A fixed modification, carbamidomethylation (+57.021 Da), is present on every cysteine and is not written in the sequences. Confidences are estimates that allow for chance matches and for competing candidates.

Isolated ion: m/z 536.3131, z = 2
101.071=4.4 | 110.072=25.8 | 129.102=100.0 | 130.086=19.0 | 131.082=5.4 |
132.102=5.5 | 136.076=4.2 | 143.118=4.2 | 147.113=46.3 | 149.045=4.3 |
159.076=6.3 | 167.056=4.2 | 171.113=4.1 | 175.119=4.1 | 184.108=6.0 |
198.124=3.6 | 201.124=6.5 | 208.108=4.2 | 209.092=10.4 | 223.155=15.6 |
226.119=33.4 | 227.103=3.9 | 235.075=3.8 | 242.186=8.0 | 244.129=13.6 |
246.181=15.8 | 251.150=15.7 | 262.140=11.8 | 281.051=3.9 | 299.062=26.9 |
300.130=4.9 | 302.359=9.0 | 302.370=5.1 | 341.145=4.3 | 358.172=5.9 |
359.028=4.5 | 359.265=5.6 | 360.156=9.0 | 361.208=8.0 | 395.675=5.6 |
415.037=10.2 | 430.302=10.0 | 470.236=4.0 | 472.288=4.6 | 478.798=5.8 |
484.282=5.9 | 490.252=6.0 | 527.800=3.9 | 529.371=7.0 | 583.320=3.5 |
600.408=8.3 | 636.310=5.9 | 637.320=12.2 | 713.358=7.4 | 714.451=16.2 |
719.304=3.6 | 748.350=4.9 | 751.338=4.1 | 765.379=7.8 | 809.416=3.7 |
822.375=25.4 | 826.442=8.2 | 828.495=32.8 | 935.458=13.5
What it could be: {"DKNNAVALVK": "99%"}
Elemental formula: C46H82N14O15
Theoretical neutral mass: 1070.6084 Da
Organism: Legionella pneumophila
Assigned peaks:
101.071=4.4 [?] | 110.072=25.8 [?] | 129.102=100.0 [y1-H2O] | 130.086=19.0 [y1-NH3] | 131.082=5.4 [?] |
132.102=5.5 [?] | 136.076=4.2 [?] | 143.118=4.2 [?] | 147.113=46.3 [y1] | 149.045=4.3 [?] |
159.076=6.3 [?] | 167.056=4.2 [?] | 171.113=4.1 [?] | 175.119=4.1 [?] | 184.108=6.0 [?] |
198.124=3.6 [?] | 201.124=6.5 [?] | 208.108=4.2 [?] | 209.092=10.4 [?] | 223.155=15.6 [?] |
226.119=33.4 [b2-H2O] | 227.103=3.9 [b2-NH3] | 235.075=3.8 [?] | 242.186=8.0 [?] | 244.129=13.6 [b2] |
246.181=15.8 [y2] | 251.150=15.7 [?] | 262.140=11.8 [?] | 281.051=3.9 [?] | 299.062=26.9 [?] |
300.130=4.9 [internal NNA] | 302.359=9.0 [?] | 302.370=5.1 [?] | 341.145=4.3 [b3-NH3] | 358.172=5.9 [b3] |
359.028=4.5 [?] | 359.265=5.6 [y3] | 360.156=9.0 [?] | 361.208=8.0 [?] | 395.675=5.6 [?] |
415.037=10.2 [?] | 430.302=10.0 [y4] | 470.236=4.0 [?] | 472.288=4.6 [?] | 478.798=5.8 [y9²⁺] |
484.282=5.9 [?] | 490.252=6.0 [?] | 527.800=3.9 [p-NH3²⁺] | 529.371=7.0 [y5] | 583.320=3.5 [?] |
600.408=8.3 [y6] | 636.310=5.9 [?] | 637.320=12.2 [?] | 713.358=7.4 [b7] | 714.451=16.2 [y7] |
719.304=3.6 [?] | 748.350=4.9 [?] | 751.338=4.1 [?] | 765.379=7.8 [?] | 809.416=3.7 [b8-NH3] |
822.375=25.4 [?] | 826.442=8.2 [b8] | 828.495=32.8 [y8] | 935.458=13.5 [?]

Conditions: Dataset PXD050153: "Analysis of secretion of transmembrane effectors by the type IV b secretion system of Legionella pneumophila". The specimen is from Legionella pneumophila. Enzymatic digestion was performed using trypsin. The spectra come from Q Exactive, and fragmentation was by HCD.